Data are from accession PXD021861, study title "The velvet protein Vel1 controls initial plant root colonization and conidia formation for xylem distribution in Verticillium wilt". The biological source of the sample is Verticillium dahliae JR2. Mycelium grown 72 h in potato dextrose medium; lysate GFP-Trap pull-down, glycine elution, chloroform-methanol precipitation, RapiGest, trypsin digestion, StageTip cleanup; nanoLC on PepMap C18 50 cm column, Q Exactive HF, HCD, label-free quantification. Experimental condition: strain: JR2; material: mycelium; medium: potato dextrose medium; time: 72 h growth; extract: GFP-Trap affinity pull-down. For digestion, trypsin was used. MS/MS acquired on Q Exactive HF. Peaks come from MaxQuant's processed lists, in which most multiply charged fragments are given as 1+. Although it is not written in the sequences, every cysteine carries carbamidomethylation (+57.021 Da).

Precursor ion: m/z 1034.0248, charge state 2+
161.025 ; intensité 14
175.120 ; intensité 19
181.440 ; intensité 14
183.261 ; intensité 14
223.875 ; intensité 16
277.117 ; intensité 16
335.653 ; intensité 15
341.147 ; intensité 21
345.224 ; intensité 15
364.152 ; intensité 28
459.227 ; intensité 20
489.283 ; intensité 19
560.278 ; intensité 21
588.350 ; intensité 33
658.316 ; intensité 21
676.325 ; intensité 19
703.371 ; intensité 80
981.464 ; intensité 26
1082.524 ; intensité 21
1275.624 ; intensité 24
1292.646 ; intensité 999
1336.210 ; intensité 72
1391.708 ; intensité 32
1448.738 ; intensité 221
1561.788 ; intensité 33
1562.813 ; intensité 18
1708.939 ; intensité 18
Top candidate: AASEFLGVPLTYDDVSQVR - very strong
Modifications: none; Elemental formula: C92H143N23O31; Precursor error: +1.5 ppm; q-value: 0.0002; Measured neutral mass: 2066.035 Da; Order not fixed by the main ion series: A1-L6, P9-L10, Y12-D13, S16-V18
Peak annotations: 175.120 = y1 +R, 489.283 = y4 +SQV, 588.350 = y5 +V, 703.371 = y6 +D, 981.464 = y8 +YD, 1082.524 = y9 +T, 1292.646 = y11 +PL, 1391.708 = y12 +V, 1448.738 = y13 +G, 676.325 = b7, 1275.624 = y11-NH3, 341.147 = b4-H2O, 658.316 = b7-H2O, 277.117 = int EF, 364.152 = int SEF